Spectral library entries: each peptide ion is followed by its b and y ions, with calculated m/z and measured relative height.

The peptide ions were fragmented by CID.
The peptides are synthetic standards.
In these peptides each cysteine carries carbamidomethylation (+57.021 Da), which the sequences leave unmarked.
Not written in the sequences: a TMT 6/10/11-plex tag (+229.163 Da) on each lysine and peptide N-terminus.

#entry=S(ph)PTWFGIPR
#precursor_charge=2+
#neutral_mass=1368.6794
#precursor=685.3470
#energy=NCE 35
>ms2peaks
272.172|11 = y2
385.256|2 = y3
397.169|37 = b1
442.277|8 = y4
589.346|16 = y5
595.269|1 = b3
775.425|10 = y6
781.348|4 = b4
876.473|1 = y7
928.417|6 = b5
973.525|100 = y8
985.438|3 = b6
1098.522|22 = b7
1195.575|1 = b8

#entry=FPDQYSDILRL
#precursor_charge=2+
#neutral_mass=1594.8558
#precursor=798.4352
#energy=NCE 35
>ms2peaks
288.203|2 = y2
315.203|10 = y5^2
377.239|47 = b1
401.287|16 = y3
474.291|1 = b2
514.371|67 = y4
589.318|97 = b3
610.320|4 = y10^2
629.398|3 = y5
716.430|5 = y6
717.377|16 = b4
732.888|39 = b10^2
879.493|7 = y7
880.440|8 = b5
967.472|4 = b6
1007.552|77 = y8
1082.499|86 = b7
1122.579|5 = y9
1195.583|11 = b8
1219.632|100 = y10
1308.667|6 = b9

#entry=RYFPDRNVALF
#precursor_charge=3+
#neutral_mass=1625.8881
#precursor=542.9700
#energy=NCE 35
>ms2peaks
166.086|10 = y1
193.639|4 = b1^2
275.171|5 = b2^2
279.170|8 = y2
348.705|7 = b3^2
386.271|4 = b1
397.232|2 = b4^2
417.727|14 = y7^2
449.276|5 = y4
454.745|75 = b5^2
466.253|1 = y8^2
532.796|6 = b6^2
589.817|6 = b7^2
639.351|13 = b8^2
674.870|73 = b9^2
696.403|2 = b3
719.420|31 = y6
731.412|100 = b10^2
908.483|6 = b5
931.500|7 = y8
1078.568|2 = y9

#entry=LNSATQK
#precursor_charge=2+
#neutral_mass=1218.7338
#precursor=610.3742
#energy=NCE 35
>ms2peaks
343.254|37 = b1
376.276|61 = y1
439.251|2 = y6^2
457.297|26 = b2
504.334|22 = y2
544.329|42 = b3
605.382|15 = y3
615.366|10 = b4
676.419|33 = y4
716.414|25 = b5
763.451|36 = y5
844.473|27 = b6
877.494|100 = y6